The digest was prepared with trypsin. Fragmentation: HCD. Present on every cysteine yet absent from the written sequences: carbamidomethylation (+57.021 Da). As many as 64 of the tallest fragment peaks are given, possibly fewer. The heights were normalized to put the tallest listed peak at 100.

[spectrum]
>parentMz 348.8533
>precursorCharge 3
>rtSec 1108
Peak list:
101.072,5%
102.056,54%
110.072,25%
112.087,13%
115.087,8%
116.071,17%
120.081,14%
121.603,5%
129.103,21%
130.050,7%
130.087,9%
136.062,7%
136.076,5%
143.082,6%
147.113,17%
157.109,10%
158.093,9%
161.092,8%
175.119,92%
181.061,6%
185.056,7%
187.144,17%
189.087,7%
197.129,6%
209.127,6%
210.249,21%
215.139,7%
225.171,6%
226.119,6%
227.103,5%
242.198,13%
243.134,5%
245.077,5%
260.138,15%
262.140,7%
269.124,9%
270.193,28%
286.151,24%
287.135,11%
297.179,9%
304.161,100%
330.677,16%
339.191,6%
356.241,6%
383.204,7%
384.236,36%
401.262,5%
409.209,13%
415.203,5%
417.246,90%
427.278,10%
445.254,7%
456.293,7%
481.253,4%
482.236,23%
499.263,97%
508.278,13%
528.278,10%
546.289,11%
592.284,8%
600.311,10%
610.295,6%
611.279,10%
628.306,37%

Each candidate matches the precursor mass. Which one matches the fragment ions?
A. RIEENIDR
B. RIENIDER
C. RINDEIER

Answer: C

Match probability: 99%
Peak labels: [(304.161, "y2"), (499.263, "b4"), (175.119, "y1"), (417.246, "y3"), (102.056, "imm E"), (628.306, "b5"), (384.236, "b3"), (270.193, "b2"), (286.151, "y2-H2O"), (482.236, "b4-NH3"), (242.198, "a2"), (112.087, "imm R-NH3"), (287.135, "y2-NH3"), (546.289, "y4"), (157.109, "y1-H2O"), (611.279, "b5-NH3"), (528.278, "y4-H2O"), (600.311, "a5"), (158.093, "y1-NH3"), (215.139, "int. EI-CO"), (356.241, "a3"), (209.127, "y3++"), (610.295, "b5-H2O"), (243.134, "int. EI"), (245.077, "int. DE"), (481.253, "b4-H2O")]